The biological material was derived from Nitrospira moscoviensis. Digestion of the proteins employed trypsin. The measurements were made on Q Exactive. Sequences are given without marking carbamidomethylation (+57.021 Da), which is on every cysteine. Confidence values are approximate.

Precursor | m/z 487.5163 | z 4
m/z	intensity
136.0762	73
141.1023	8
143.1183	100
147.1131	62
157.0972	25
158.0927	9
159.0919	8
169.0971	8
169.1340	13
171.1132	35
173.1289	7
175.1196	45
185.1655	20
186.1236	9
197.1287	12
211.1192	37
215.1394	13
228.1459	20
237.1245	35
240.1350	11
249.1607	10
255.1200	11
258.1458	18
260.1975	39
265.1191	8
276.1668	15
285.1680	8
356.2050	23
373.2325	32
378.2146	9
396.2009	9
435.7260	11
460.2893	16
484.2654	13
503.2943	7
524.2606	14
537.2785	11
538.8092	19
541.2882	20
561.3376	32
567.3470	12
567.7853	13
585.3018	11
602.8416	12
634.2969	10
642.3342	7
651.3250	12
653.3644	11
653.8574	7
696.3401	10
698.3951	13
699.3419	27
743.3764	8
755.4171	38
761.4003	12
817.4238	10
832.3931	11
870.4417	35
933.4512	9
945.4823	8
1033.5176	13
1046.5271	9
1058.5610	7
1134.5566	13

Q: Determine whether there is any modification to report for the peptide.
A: No modification to report.

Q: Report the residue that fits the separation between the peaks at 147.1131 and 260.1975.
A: The separation is 113.0844, consistent with leucine or isoleucine (L/I) at residue mass 113.0841.

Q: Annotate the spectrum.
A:
147.1131 → y1
260.1975 → y2
211.1192 → b2-NH3
356.2050 → b3
228.1459 → b2
541.2882 → b5
538.8092 → y9^2
524.2606 → b5-NH3
484.2654 → b4
602.8416 → y10^2
653.3644 → y11^2
743.3764 → b7
642.3342 → b6
503.2943 → y8^2

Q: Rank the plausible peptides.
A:
1. ARQQGTTQAEREFALLK | 99%

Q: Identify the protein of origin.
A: Tetratricopeptide repeat protein (NITMOv2_3816, A0A0K2GGZ1), residues 75 to 91.